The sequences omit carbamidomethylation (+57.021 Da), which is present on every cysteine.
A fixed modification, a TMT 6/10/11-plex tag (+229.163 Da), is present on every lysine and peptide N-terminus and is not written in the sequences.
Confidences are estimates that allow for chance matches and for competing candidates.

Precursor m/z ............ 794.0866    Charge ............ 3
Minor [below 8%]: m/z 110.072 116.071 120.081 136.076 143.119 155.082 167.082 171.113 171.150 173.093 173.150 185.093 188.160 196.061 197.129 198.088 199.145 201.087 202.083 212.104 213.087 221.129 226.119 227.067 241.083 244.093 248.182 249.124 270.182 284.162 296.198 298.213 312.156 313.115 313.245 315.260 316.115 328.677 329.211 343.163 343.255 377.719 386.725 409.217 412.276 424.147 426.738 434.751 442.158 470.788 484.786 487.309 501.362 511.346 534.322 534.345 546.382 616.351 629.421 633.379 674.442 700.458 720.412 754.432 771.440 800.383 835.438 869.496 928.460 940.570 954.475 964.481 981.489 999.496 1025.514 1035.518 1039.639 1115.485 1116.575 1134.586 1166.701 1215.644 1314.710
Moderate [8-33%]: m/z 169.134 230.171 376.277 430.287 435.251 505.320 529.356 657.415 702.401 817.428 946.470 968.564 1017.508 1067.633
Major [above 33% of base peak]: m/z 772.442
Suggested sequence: LSVQDPVVVVAEDS(+79.97)QEK (very high, 99%)
PTMs: phosphorylation on S14; Mass error: +1.7 ppm; Matched intensity: 77%; Residues the ladder does not order: A11-D13
What each peak is:
143.119	internal-VA-CO
169.134	internal-PV-CO
171.113	internal-VA
171.150	internal-VV-CO
173.093	internal-AE-CO
185.093	internal-DP-CO
197.129	internal-PV
199.145	internal-VV
201.087	internal-AE
213.087	internal-DP
230.171	intact tag
244.093	internal-QD
270.182	internal-VVA
296.198	internal-PVV
298.213	internal-VVV
312.156	internal-DPV
315.260	a1
316.115	internal-AED
343.163	internal-VQD
343.255	b1
376.277	y1
409.217	y5-H3PO4(2+)
412.276	b2-H2O
430.287	b2
487.309	y2-H2O
501.362	a3
505.320	y2
511.346	b3-H2O
529.356	b3
616.351	y3-NH3
629.421	a4
633.379	y3
657.415	b4
702.401	y4-H3PO4
754.432	b5-H2O
772.442	b5
800.383	y4
817.428	y5-H3PO4
869.496	b6
940.570	a7
946.470	y6-H3PO4
968.564	b7
1017.508	y7-H3PO4
1039.639	a8
1067.633	b8
1115.485	y7
1116.575	y8-H3PO4
1166.701	b9
1215.644	y9-H3PO4
1314.710	y10-H3PO4

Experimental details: Biological source: Mus musculus. Sample conditions: strain: C57BL/6J; material: pancreatic islets.